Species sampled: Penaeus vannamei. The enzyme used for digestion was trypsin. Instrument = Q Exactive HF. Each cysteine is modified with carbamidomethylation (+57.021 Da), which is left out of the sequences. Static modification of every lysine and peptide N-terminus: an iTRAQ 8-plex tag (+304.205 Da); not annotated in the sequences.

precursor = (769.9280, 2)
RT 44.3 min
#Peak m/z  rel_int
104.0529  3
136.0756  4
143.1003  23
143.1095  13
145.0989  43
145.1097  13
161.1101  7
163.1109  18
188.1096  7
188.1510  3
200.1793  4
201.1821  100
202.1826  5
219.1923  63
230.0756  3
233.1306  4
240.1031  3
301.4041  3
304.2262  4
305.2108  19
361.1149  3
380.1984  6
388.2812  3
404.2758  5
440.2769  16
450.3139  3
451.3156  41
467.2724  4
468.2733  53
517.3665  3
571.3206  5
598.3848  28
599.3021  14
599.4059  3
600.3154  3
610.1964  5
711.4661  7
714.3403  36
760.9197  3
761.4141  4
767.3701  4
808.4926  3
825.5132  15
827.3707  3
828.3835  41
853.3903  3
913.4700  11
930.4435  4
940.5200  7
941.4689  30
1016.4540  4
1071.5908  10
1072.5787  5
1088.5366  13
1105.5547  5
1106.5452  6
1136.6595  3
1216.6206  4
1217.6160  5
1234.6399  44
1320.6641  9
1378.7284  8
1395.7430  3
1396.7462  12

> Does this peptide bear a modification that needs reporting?
None to report.

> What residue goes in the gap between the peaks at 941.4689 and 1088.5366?
The interval measures 147.0677 and matches phenylalanine (F), residue mass 147.0684.

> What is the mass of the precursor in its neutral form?
It comes to 1537.841 Da, via (m/z − 1.00728) × 2.

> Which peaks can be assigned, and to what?
y1: 451.3156
y2: 598.3848
y3: 711.4661
y4: 825.5132
y6: 1071.5908
b1: 468.2733
b3: 714.3403
b4: 828.3835
b5: 941.4689
b6: 1088.5366
y4-NH3: 808.4926
a1: 440.2769
a2: 571.3206
a5: 913.4700
parent-H2O 2+: 760.9197
parent-NH3 2+: 761.4141
internal-MDN: 361.1149
M immonium: 104.0529
Y immonium: 136.0756
tag ion: 305.2108

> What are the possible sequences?
1) YMDNIFK (95%)

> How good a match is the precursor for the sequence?
A theoretical m/z of 769.9285 puts the error at -0.6 ppm.